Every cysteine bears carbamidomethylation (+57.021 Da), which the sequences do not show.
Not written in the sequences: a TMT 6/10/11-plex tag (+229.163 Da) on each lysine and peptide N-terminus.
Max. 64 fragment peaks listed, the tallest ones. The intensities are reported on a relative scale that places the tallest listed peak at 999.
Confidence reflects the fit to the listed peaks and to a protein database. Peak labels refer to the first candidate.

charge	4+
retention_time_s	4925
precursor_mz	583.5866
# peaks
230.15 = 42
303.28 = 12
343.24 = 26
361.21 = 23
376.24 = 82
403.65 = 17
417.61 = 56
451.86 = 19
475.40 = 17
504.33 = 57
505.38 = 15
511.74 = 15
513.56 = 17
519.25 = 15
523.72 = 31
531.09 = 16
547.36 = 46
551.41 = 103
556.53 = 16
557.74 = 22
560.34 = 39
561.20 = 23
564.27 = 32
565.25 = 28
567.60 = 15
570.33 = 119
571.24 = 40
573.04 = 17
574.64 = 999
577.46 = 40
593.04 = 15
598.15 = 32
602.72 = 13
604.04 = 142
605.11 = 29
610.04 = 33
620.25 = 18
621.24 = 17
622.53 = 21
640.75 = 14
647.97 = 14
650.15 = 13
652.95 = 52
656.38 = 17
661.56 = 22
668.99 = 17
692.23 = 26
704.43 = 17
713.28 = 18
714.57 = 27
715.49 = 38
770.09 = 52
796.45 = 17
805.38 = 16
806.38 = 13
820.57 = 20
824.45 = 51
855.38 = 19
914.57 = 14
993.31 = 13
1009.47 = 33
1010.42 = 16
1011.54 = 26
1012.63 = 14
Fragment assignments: [(376.24, "y(1)"), (504.33, "y(2)"), (692.23, "y(4)"), (770.09, "b(12)^2"), (604.04, "y(9)^2 or b(9)-18^2"), (505.38, "y(2) 13C")]
Call: TISQHQISTSIITSTQK (prob. 0.99)
Elemental formula: C95[13C]8H177N25[15N]2O33
Monoisotopic mass: 2330.3211 Da
Matched intensity: 13%
Protein match: NADH-ubiquinone oxidoreductase chain 5 (MT-ND5, P03915)
Position in protein: 565-581
Measured neutral mass: 2330.317 Da
Order not shown by the fragments: T1-I12, S14-T15

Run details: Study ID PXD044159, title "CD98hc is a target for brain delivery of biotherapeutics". The specimen is from Homo sapiens. The digesting enzyme was trypsin. MS/MS on Orbitrap Fusion, fragmentation by CID. Expect fragment mass errors of up to 0.5 m/z.